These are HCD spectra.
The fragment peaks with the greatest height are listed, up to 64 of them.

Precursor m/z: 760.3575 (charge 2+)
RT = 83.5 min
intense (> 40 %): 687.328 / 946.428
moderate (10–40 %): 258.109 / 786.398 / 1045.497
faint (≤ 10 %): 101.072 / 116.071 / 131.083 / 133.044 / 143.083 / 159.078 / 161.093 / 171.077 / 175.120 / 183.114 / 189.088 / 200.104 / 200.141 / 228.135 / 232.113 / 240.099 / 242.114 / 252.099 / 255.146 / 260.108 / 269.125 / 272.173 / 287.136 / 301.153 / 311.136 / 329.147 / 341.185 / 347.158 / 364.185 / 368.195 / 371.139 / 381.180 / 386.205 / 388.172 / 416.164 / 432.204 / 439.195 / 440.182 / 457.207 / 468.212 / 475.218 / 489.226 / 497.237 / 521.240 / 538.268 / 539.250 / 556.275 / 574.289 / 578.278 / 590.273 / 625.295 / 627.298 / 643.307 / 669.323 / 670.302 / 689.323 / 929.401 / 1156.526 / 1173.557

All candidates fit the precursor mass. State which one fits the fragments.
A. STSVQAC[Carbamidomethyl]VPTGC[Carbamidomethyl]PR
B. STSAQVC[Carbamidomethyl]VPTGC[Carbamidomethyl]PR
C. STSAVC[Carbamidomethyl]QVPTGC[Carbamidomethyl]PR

Candidate B: STSAQVC[Carbamidomethyl]VPTGC[Carbamidomethyl]PR. In terms of matched b and y ions, the counts are 10 for A, 14 for B and 10 for C.

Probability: 0.99
Fragment matches: Imm-Q (101.072), internal SA-CO (131.083), Imm-C(cam) (133.044), internal SA (159.078), a(2) (161.093), b(2)-H2O (171.077), y(1) (175.120), b(2) (189.088), internal AQ (200.104), internal QV-CO (200.141), internal QV (228.135), internal VC[Carbamidomethyl]-CO (232.113), y(2)-NH3 (255.146), b(3)-H2O (258.109), internal VC[Carbamidomethyl] (260.108), internal SAQ-H2O (269.125), y(2) (272.173), internal SAQ (287.136), b(4)-H2O (329.147), b(4) (347.158), internal SAQV (386.205), internal PTGC[Carbamidomethyl] (416.164), y(3) (432.204), b(5)-H2O (457.207), b(5) (475.218), y(4) (489.226), b(6)-H2O (556.275), b(6) (574.289), y(10)-H2O^2 (578.278), y(5) (590.273), y(6)-H2O (669.323), y(6)-NH3 (670.302), y(6) (687.328), y(7) (786.398), y(8)-NH3 (929.401), y(8) (946.428), y(9) (1045.497), y(10)-NH3 (1156.526), y(10) (1173.557)